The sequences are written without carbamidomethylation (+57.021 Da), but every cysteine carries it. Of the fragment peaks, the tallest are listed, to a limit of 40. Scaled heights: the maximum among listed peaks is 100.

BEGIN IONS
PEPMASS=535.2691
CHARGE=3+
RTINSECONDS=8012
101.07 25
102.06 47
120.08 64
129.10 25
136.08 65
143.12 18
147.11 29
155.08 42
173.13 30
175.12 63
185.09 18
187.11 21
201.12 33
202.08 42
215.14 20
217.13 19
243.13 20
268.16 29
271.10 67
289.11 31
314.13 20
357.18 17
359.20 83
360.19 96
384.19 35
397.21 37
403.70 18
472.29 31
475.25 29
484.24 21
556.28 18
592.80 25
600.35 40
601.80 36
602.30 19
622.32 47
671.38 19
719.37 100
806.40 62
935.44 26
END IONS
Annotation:
| m/z | ion |
|---|---|
| 101.07 | imm. Q |
| 102.06 | imm. E |
| 120.08 | imm. F |
| 129.10 | y1-H2O |
| 147.11 | y1 |
| 155.08 | int. PG |
| 185.09 | int. SP |
| 201.12 | y2-NH3 |
| 202.08 | b2 |
| 215.14 | int. IE-CO |
| 243.13 | int. IE |
| 268.16 | int. IPG |
| 271.10 | b3-H2O |
| 289.11 | b3 |
| 314.13 | int. ESP |
| 360.19 | y6++ |
| 384.19 | b4-H2O |
| 397.21 | int. PGIE |
| 403.70 | y7++ |
| 475.25 | y4 |
| 484.24 | int. PGIES |
| 556.28 | b6 |
| 592.80 | y11-H2O++ |
| 601.80 | y11++ |
| 622.32 | y5 |
| 719.37 | y6 |
| 806.40 | y7 |
| 935.44 | y8 |
Hits: {"SNSIPGIESPFEQAK": "almost certain, 99%"}
Modifications: none | Elemental formula: C70H110N18O25 | Calculated mass: 1602.7890 Da | Intensity explained: 71% | Protein match: X-ray repair cross-complementing protein 5 (XRCC5, P13010) | Position in protein: 21-35 | Observed mass: 1602.785 Da | Residues whose order the peaks leave open: S1-N2, P5-G6, E12-A14

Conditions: In terms of species, the sample is from Homo sapiens. Sample conditions: material: colorectal tissue, microdissected cells (FFPE); clinical group: cancer. These are HCD spectra.